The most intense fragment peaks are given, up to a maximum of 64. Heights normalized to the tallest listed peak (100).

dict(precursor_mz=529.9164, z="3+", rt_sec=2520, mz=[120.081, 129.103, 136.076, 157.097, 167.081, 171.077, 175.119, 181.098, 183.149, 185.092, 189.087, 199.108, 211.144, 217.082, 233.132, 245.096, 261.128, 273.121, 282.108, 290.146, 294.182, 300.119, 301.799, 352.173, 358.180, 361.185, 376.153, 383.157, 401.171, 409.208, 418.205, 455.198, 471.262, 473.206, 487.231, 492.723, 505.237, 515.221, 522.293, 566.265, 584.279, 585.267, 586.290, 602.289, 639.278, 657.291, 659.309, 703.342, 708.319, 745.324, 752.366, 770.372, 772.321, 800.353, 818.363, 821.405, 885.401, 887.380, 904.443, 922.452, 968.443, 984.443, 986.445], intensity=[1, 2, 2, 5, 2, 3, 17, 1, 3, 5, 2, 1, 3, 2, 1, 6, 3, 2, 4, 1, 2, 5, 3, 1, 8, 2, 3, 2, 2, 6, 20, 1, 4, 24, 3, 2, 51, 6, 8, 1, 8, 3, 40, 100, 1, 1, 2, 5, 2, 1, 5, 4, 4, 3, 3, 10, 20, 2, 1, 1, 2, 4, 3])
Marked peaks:
  175.119 y1
  290.146 y2
  361.185 y3
  181.098 y3++
  418.205 y4
  505.237 y5
  602.289 y6
  703.342 y7
  352.173 y7++
  818.363 y8
  211.144 b2
  358.180 b3
  471.262 b4
  586.290 b5
  770.372 b7
  885.401 b8
  986.445 b9
  273.121 y2-NH3
  487.231 y5-H2O
  584.279 y6-H2O
  585.267 y6-NH3
  800.353 y8-H2O
  887.380 y9-H2O
  984.443 y10-H2O
  492.723 y10-H2O++
  294.182 b3-CH4SO
  522.293 b5-CH4SO
  752.366 b7-H2O
  821.405 b8-CH4SO
  922.452 b9-CH4SO
  968.443 b9-H2O
  183.149 a2
  157.097 internal-PS-CO
  167.081 internal-PS-H2O
  185.092 internal-PS
  189.087 internal-DT-CO
  199.108 internal-TP
  217.082 internal-DT
  233.132 internal-M(ox)L-CO
  245.096 internal-PM(ox)
  261.128 internal-M(ox)L
  282.108 internal-DPS-H2O
  300.119 internal-DPS
  376.153 internal-M(ox)LD
  473.206 internal-PM(ox)LD
  657.291 internal-PM(ox)LDPS
Candidate: LPM(ox)LDPSDTPSGADR
Estimated probability: 98%
Formula: C65H106N18O26S
Precursor mass error: +1.7 ppm
Matched intensity: 91%
Bonds covered: 12 of 14
Taxon: Sordaria macrospora

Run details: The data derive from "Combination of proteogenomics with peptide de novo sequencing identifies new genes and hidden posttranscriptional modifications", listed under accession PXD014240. The sample under study is from Sordaria macrospora. Conditions of this sample: strain: R19027 (wild type); genotype: wild type; genome: PRJNA391581; material: mycelium; time: 7 days; medium: BMM liquid medium; method: trypsin digestion, pH 8. Protein cleavage by trypsin.